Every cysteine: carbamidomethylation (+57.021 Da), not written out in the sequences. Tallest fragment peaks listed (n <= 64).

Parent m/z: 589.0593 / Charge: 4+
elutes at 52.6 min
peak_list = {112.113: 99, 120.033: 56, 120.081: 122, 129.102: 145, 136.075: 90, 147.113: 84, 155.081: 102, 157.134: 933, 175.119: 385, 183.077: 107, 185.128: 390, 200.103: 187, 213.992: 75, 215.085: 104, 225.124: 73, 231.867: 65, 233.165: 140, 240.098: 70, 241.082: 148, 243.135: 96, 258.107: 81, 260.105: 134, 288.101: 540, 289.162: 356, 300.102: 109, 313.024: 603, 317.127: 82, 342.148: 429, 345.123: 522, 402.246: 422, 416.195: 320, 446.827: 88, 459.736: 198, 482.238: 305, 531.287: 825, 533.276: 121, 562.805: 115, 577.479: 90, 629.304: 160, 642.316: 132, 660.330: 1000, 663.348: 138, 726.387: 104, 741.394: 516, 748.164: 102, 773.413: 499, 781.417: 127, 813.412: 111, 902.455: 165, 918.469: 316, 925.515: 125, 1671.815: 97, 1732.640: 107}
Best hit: ALEAAERALQAQAQELEELNR
Est. probability: 0.99
Mods: none | Molecular formula: C98H165N31O36 | Calculated monoisotopic mass: 2352.2034 Da | Precursor mass error: +2.0 ppm | Share of listed intensity explained: 52% | Backbone bonds with an ion: 11 of 20 | Protein match: Ras association domain-containing protein 7 (RASSF7, Q02833) | Position in protein: 265-285 | Taxon: Homo sapiens | Observed mass: 2352.208 Da | Order taken from the database: A1-L2, E3-R7, A8-L9, Q10-A11, Q12-Q14
Ion assignments: 157.13 a2, 175.12 y1, 185.13 b2, 200.10 QA internal, 225.12 LE-H2O internal, 240.10 QE-H2O internal, 243.14 LE internal, 258.11 QE internal, 289.16 y2, 402.25 y3, 531.29 y4, 562.81 b11²⁺, 642.32 y5-H2O, 660.33 y5, 726.39 b14²⁺, 741.39 b7, 773.41 y6, 902.46 y7, 925.52 b9

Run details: The sample was obtained from Homo sapiens. The sample was digested using trypsin. Fragmentation method: HCD.